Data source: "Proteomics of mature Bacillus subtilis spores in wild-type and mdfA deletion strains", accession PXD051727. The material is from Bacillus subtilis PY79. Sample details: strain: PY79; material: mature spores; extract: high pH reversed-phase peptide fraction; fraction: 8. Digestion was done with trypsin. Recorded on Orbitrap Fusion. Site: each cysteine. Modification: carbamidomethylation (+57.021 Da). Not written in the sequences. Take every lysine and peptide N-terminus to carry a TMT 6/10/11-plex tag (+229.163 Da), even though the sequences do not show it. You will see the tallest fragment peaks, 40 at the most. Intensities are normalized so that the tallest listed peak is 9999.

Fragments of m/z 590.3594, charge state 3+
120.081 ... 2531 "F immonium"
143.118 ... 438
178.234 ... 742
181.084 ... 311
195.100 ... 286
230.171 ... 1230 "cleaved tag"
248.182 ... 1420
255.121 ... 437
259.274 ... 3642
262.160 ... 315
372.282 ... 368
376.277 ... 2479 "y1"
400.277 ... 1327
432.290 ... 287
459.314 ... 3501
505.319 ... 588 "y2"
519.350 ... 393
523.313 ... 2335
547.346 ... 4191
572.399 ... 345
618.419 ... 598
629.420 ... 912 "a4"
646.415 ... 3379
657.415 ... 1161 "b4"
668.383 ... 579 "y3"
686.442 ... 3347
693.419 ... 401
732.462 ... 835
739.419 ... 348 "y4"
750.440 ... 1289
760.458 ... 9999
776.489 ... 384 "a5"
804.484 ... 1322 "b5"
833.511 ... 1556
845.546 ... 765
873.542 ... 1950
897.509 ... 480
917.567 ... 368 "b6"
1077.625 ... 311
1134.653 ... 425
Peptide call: LISNFLLAYEK (confident)
Molecular formula: C79[13C]8H139N15[15N]2O21; Matched intensity: 21%; From protein: Dynamin-like protein A (dynA, P54159); Order not fixed by the main ion series: L1-N4